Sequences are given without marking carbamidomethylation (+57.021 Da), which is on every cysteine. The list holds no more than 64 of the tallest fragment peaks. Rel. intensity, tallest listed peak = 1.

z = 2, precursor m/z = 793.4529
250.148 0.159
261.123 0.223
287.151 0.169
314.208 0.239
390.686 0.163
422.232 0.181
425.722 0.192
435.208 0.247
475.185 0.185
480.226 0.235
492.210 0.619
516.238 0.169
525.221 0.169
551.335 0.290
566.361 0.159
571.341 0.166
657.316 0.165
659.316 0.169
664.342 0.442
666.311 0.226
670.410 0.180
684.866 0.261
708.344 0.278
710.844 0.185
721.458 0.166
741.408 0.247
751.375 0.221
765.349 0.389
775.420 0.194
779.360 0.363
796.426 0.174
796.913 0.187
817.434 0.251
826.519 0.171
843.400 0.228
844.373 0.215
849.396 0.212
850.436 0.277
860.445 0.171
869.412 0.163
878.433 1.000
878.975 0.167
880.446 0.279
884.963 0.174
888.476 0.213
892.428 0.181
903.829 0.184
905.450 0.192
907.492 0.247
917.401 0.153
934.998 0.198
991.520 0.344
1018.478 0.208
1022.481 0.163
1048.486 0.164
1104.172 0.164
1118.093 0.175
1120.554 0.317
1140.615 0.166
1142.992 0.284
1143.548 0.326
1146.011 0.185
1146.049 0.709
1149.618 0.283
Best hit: SLLTTTEAVVVDLPK
Est. probability: 45%
Observed mass: 1584.891 Da
Explained peaks: b8 817.43, b3 314.21, y6 670.41, y5 571.34

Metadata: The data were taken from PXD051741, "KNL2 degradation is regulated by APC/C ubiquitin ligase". Sample: Arabidopsis thaliana. Sample details: extract: IgG bead affinity purification, in-gel tryptic digest. Cleaved with trypsin. MS used: maXis.